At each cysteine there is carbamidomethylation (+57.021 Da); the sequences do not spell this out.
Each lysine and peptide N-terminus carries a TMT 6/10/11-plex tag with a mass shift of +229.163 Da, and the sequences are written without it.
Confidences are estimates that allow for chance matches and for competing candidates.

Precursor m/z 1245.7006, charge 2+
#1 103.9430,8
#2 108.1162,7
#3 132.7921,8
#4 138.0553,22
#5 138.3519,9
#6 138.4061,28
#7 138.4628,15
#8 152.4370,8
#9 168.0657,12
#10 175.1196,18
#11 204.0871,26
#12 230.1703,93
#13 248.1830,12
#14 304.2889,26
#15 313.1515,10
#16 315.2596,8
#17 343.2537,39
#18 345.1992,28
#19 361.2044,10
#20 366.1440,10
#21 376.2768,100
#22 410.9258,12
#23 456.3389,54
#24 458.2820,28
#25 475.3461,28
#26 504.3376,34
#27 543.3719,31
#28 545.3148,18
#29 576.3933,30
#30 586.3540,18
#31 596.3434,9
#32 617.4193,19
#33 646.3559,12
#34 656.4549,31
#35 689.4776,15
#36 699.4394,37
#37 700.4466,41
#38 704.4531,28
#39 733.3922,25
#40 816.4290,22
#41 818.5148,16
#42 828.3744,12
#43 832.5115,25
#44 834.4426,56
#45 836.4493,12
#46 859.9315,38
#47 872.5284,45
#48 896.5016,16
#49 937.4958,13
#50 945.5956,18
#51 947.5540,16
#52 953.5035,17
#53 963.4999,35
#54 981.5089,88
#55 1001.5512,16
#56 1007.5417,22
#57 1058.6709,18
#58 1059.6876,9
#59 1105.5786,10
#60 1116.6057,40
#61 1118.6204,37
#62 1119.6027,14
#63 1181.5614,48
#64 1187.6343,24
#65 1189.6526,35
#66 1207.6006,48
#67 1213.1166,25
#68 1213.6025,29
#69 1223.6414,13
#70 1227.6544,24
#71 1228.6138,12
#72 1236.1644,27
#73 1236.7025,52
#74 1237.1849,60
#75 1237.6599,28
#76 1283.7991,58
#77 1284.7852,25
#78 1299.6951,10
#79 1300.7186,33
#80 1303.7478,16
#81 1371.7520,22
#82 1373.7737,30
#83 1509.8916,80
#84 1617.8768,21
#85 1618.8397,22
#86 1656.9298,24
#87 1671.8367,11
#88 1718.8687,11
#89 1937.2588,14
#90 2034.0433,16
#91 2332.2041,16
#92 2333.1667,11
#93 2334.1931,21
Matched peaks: [(376.2768, "y_1"), (504.3376, "y_2"), (617.4193, "y_3"), (704.4531, "y_4"), (832.5115, "y_5"), (945.5956, "y_6"), (1058.6709, "y_7"), (1283.7991, "y_9"), (1509.8916, "y_11"), (1656.9298, "y_12"), (345.1992, "b_1"), (458.2820, "b_2"), (545.3148, "b_3"), (646.3559, "b_4"), (733.3922, "b_5"), (834.4426, "b_6"), (981.5089, "b_7"), (1207.6006, "b_9"), (816.4290, "b_6-H2O"), (963.4999, "b_7-H2O"), (1236.7025, "prec-H2O 2+"), (1237.1849, "prec-NH3 2+"), (230.1703, "whole tag")]
Top candidate: DISTSTFPEPQLLQSIQK
Match confidence: 99%
Elemental formula: C106[13C]8H186N24[15N]2O35
Monoisotopic mass: 2489.3783 Da
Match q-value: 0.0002
Observed mass: 2489.387 Da
Order not shown by the fragments: P8-E9, P10-Q11

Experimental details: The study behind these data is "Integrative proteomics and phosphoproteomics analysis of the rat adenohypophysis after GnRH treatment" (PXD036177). The biological material was derived from Rattus norvegicus. The sample: material: adenohypophysis; multiplexed conditions: negative control and GnRH (gonadorelin) treated. The digestion used trypsin. Precursors were fragmented using HCD; instrument: Q Exactive HF.